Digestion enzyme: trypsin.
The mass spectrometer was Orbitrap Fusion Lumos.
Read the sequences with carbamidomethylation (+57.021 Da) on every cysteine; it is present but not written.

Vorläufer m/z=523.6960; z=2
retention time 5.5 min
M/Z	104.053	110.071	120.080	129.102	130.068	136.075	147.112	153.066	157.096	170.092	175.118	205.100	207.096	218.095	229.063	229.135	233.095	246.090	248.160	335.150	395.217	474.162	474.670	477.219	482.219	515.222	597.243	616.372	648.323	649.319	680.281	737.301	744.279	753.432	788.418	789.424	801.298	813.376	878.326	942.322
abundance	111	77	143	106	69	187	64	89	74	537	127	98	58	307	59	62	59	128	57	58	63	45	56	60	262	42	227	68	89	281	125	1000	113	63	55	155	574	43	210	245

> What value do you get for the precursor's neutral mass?
1045.377 Da, where the mass equals 2 times (m/z − 1.00728).

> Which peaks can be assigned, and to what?
737.301: y6-CH4SO
801.298: y6
218.095: a2
482.219: y3
597.243: y4
120.080: immonium F
246.090: b2
175.118: y1
680.281: y5-CH4SO
744.279: y5
104.053: immonium M
229.063: b2-NH3
335.150: y2

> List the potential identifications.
{"NMGM[+15.9949]DFCR": "very strong, 99%"}

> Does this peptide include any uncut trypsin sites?
Missed sites: 0.

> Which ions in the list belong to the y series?
y1, y2, y3, y4, y5 and y6.

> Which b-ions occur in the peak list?
b2.